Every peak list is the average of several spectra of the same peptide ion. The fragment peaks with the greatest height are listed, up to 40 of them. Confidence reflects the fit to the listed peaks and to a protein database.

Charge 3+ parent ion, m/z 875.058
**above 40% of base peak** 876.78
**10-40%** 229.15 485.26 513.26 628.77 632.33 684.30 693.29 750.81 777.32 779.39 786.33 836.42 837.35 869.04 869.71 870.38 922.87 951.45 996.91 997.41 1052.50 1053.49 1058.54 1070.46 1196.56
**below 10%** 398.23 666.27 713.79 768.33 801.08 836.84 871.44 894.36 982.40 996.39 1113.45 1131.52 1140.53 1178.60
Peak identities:
y4	398.23
y5	485.26
b11^2+	628.77
y6	632.33
y13^2+	684.30
b12^2+	693.29
b13^2+	750.81
y14-H2O^2+	768.33
y7	779.39
b14^2+	786.33
y8	836.42
b15^2+	836.84
b15^2+ 13C	837.35
p-H2O^3+	869.04
b16^2+	894.36
b17^2+	922.87
y9	951.45
b18^2+	996.39
b18^2+ 13C	996.91
b18^2+ 13C2	997.41
y10	1052.50
y10 13C	1053.49
b10	1070.46
b20^2+	1113.45
Peptide candidates: {"ARPEDGDESIWEDATDGFFSPGPK": "near certain"}
Modified residues: none | Calculated monoisotopic mass: 2622.1510 Da | Share of listed intensity explained: 59% | Order taken from the database: A1-I10, P21-K24

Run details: organism=Zea mays. MS/MS fragmentation: CID.